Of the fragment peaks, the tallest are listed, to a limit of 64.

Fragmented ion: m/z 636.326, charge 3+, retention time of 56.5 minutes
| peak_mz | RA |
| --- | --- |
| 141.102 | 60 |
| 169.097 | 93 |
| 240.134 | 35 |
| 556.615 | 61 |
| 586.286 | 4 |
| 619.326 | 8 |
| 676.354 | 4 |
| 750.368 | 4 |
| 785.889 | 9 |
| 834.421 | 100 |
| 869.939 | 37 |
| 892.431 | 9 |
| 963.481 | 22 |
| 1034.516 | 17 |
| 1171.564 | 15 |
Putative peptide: APAPAAEKHAASEAETTVR
How sure: near certain, 99%
Other possibilities: n/a
Chemical formula: C80H131N25O29
Calculated mass: 1905.9545 Da
Explained intensity: 98%
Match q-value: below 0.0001
Protein: Chemotaxis protein CheA (cheA, Q88EW4)
Location: 346-364
Order taken from the database: A1-P2, A6-K8, S12-E13, A14-R19
Fragment matches: 141.102 a2, 169.097 b2, 240.134 b3, 556.615 y16 3+, 586.286 y11 2+, 676.354 y6, 750.368 y14 2+, 785.889 y15 2+, 834.421 y16 2+, 869.939 y17 2+, 892.431 y8, 963.481 y9, 1034.516 y10, 1171.564 y11

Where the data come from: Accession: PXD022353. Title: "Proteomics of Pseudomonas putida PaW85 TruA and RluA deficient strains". The biological source of the sample is Pseudomonas putida KT2440. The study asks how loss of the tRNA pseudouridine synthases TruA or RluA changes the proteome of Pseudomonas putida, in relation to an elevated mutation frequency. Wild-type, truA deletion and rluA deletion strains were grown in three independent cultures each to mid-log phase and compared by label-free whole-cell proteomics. Digested with trypsin. Measurements were performed with LTQ Orbitrap XL as the instrument.